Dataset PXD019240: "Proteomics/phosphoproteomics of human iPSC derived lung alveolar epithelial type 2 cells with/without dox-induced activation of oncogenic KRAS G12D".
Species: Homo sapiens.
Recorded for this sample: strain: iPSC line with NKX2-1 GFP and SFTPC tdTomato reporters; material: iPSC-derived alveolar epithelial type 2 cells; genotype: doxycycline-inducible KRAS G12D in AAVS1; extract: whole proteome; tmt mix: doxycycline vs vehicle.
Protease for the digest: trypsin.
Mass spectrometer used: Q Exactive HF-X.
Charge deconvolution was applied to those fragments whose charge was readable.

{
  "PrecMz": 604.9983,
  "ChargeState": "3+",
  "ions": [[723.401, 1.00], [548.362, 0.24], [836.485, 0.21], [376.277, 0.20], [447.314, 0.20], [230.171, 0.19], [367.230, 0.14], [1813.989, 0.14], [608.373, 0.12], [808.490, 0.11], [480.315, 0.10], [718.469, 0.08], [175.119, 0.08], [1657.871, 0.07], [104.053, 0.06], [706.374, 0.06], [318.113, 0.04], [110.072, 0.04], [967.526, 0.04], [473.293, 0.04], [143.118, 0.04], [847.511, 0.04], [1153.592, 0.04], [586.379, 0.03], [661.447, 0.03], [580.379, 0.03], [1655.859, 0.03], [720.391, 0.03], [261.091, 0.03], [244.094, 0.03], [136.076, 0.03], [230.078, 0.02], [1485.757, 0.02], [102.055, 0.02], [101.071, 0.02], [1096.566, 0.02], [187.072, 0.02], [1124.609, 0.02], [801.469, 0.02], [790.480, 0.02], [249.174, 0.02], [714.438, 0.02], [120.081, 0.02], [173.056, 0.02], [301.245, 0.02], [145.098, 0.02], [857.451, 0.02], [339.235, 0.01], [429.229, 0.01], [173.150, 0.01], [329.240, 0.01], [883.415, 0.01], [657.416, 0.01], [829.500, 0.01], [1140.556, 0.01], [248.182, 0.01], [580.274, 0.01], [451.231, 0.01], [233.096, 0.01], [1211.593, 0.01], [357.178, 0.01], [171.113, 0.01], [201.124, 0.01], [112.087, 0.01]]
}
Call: [TMT6plex]-VSGLAGSIYREFER
Reliability: 0.90
Formula: C78[13C]4H130N21[15N]O24
Share of listed intensity explained: 13%
Bonds covered: 9 of 13
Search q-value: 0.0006
Measured neutral mass: 1811.973 Da
Peak assignments:
m/z 175.119: y1
m/z 451.231: y3
m/z 580.274: y4
m/z 329.240: b1
m/z 473.293: b3
m/z 586.379: b4
m/z 657.416: b5
m/z 714.438: b6
m/z 801.469: b7
m/z 301.245: a1
m/z 102.055: immonium E
m/z 112.087: immonium R-17
m/z 120.081: immonium F
m/z 136.076: immonium Y
m/z 230.171: tag ion